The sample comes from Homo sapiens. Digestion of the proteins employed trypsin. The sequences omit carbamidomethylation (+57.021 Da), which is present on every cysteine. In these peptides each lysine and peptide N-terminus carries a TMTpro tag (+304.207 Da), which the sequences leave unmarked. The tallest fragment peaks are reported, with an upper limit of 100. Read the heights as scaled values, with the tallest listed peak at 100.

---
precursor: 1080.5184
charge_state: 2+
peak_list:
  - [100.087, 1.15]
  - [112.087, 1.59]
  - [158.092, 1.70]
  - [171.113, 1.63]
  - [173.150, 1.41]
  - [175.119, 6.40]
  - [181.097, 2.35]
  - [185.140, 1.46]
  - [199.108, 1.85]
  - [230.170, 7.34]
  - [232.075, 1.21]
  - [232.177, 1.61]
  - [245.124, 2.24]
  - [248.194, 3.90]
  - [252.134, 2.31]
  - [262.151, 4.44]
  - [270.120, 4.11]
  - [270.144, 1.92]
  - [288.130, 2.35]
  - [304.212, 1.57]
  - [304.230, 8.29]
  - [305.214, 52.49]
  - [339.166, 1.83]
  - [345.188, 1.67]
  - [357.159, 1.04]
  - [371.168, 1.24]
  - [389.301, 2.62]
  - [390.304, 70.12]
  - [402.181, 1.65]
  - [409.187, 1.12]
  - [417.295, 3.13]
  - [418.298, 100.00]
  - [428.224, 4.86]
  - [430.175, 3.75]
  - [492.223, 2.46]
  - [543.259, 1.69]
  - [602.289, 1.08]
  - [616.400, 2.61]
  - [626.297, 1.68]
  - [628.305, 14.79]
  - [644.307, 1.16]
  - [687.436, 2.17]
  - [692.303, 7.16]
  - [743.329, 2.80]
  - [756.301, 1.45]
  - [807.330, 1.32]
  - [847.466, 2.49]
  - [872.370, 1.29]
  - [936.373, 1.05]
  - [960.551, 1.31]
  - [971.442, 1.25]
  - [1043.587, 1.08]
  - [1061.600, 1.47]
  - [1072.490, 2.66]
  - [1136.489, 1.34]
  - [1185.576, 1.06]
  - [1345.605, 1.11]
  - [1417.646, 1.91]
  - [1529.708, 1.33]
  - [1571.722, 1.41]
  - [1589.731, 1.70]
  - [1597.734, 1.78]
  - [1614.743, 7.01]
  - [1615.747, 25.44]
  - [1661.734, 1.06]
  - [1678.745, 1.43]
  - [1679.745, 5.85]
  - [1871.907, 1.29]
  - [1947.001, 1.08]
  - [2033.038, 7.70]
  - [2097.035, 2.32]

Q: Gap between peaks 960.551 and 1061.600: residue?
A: gap=101.049; residue=threonine (T); residue mass=101.048

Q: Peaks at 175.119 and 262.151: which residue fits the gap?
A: Peak-to-peak difference 87.032; matches serine (S), residue mass 87.032.

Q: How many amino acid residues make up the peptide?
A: 16 amino acid residues.

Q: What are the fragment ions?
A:
  175.119 y1 +R
  262.151 y2 +S
  409.187 y3 +M(+15.99)
  756.301 y6 +AEM(+15.99)
  418.298 b1 +I
  616.400 b3 +PT
  687.436 b4 +A
  847.466 b5 +C
  960.551 b6 +I
  1061.600 b7 +T
  158.092 y1-NH3
  245.124 y2-NH3
  345.188 y3-CH4SO
  492.223 y4-CH4SO
  692.303 y6-CH4SO
  807.330 y7-CH4SO
  936.373 y8-CH4SO
  1136.489 y10-CH4SO
  1678.745 y15-CH4SO
  1043.587 b7-H2O
  390.304 a1
  171.113 internal-PT-CO
  181.097 internal-PT-H2O
  199.108 internal-PT
  232.075 internal-AC
  252.134 internal-PTA-H2O
  270.144 internal-PTA
  430.175 internal-PTAC
  543.259 internal-PTACI
  644.307 internal-PTACIT
  112.087 imm. R-NH3
  305.214 whole tag

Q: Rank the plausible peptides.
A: IPTACITVEDAEM(+15.99)M(+15.99)SR (high, 99%)

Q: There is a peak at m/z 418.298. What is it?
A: m/z 418.298 is labelled b1, which refers to the first residue (I), charge 1+.

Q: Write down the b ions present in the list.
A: b1, b3, b4, b5, b6 and b7.

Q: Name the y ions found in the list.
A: y1, y2, y3 and y6.

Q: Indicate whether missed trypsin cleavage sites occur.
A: None were missed.